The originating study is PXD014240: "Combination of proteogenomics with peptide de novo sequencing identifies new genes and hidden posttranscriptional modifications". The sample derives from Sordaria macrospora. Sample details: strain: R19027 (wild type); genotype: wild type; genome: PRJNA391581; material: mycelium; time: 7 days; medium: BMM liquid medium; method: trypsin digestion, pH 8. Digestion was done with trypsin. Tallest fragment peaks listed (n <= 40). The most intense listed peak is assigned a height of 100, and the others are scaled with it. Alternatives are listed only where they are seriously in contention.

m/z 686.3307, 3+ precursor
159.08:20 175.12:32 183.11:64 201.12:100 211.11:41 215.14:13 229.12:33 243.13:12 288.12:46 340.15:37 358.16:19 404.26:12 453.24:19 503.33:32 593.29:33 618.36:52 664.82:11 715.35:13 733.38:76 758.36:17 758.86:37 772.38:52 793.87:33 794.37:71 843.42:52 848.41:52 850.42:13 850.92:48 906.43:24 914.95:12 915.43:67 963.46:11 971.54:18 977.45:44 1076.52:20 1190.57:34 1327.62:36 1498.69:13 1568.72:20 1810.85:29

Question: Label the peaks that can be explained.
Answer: 175.12 [y1 +R], 404.26 [y3 +TK], 503.33 [y4 +V], 618.36 [y5 +D], 733.38 [y6 +N[Deamidated]], 848.41 [y7 +D], 977.45 [y8 +E], 1076.52 [y9 +V], 1190.57 [y10 +N], 1327.62 [y11 +H], 758.36 [y13(2+) +ST], 793.87 [y14(2+) +A], 850.42 [y15(2+) +L], 229.12 [b2 +EV], 358.16 [b3 +E], 1498.69 [y13-17], 1568.72 [y14-18], 1810.85 [y16-18], 906.43 [y16-17(2+)], 211.11 [b2-18], 340.15 [b3-18], 453.24 [b4-18], 963.46 [b9-18], 201.12 [a2], 159.08 [int AS], 215.14 [int EL-28], 243.13 [int EL]

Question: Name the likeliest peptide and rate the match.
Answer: EVELASTHNVEDN[Deamidated]DVTKR [99%]

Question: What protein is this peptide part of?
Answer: Tetratricopeptide SHNi-TPR domain-containing protein (SMACR_07816, A0A8S8ZRA2), residues 363 to 380.

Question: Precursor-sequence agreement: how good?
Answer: -0.3 ppm, based on a calculated m/z of 686.3309.